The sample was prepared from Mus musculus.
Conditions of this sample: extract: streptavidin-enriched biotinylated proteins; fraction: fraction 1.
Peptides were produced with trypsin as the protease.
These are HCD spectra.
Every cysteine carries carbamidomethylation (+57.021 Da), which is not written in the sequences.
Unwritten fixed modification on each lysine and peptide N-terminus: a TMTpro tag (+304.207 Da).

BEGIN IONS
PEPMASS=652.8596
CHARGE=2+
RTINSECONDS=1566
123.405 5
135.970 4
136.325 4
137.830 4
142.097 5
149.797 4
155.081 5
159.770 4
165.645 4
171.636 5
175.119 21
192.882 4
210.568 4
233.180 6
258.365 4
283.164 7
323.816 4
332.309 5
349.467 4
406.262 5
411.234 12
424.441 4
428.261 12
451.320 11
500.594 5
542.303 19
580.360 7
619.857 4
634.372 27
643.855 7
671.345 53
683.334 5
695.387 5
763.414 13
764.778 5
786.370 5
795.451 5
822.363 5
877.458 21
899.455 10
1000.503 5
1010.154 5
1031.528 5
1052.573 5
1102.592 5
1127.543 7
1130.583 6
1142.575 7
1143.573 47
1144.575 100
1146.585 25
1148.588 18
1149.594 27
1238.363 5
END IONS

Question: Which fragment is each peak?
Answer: y1 at 175.12, y4 at 428.26, y5 at 542.30, y6 at 671.35, y7 at 786.37, y8 at 899.46, b1 at 406.26, b3 at 634.37, b4 at 763.41, b5 at 877.46, b7 at 1031.53, y4-NH3 at 411.23, parent-H2O(2+) at 643.86

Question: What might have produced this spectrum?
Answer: TLDENPGVR
Estimated probability: 99%

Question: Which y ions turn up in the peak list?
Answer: y1, y4, y5, y6, y7 and y8.

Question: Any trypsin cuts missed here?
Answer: No.

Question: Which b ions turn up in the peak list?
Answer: b1, b3, b4, b5 and b7.

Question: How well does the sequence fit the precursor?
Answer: -0.8 ppm, based on a calculated m/z of 652.8601.